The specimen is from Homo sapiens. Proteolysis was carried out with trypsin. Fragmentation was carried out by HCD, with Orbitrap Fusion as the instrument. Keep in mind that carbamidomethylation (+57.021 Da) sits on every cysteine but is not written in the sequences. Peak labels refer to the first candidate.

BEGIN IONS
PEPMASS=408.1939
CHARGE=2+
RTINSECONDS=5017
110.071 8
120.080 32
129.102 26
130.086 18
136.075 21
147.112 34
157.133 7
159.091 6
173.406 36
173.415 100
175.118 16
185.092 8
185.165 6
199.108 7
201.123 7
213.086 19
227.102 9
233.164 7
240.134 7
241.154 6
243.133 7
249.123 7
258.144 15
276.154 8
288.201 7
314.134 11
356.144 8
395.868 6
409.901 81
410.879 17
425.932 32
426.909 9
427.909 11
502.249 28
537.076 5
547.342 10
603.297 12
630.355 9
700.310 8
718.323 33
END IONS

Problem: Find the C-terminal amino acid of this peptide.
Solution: Residue: lysine (K).

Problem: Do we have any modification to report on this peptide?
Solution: No reportable modification.

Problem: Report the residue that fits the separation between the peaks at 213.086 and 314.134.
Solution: Gap of 101.048 observed, consistent with residue mass 101.048 for threonine (T).

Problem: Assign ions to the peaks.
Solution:
- 147.112: y1 +K
- 276.154: y2 +E
- 502.249: y4 +PE
- 603.297: y5 +T
- 718.323: y6 +D
- 213.086: b2 +PD
- 314.134: b3 +T
- 129.102: y1-H2O
- 130.086: y1-NH3
- 258.144: y2-H2O
- 700.310: y6-H2O
- 185.092: a2
- 356.144: int. PEE

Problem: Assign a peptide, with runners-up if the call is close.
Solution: PDTPEEK [99%]

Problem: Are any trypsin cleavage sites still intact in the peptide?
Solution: None present.

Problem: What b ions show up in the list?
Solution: b2 and b3.

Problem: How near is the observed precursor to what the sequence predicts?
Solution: The m/z calculates to 408.1927, so the error is +2.9 ppm.